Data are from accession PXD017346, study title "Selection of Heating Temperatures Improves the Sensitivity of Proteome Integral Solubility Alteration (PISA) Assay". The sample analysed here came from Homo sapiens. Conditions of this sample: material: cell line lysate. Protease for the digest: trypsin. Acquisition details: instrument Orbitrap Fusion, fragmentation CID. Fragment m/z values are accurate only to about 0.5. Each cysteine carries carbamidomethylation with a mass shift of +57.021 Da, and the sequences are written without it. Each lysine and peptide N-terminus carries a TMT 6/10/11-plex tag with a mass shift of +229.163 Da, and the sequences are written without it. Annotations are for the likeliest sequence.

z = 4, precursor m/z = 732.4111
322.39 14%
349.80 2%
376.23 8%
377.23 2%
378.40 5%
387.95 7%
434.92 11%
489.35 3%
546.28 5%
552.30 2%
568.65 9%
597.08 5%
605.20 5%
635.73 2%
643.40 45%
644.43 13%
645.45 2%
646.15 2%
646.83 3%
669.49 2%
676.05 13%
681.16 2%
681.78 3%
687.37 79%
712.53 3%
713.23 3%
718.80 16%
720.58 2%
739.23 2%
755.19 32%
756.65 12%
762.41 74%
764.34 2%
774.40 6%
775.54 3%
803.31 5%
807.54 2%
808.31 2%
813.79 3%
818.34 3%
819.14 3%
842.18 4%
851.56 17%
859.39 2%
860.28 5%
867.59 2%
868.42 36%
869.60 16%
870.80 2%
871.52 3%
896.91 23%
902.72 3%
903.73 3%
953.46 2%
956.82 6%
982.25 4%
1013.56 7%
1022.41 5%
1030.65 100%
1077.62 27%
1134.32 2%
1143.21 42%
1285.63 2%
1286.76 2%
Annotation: y4++ (322.39) | y1 (376.23) | y1 isotope (377.23) | b8++ (434.92) | y2 (489.35) | y3 (546.28) | y4 (643.40) | y4 isotope (644.43) | b7 (755.19) | y5 (774.40) | y5 isotope (775.54) | y13++ (818.34) | b8 (868.42) | b8 isotope (869.60) | y15++ (896.91) | b10 (1022.41)
Leading candidate: GPTVGGGLPGIGVQGLEGNLQMPGIK, carrying a sodium ion in place of a proton (+21.982 Da) at an undetermined site - strong
Organism: Homo sapiens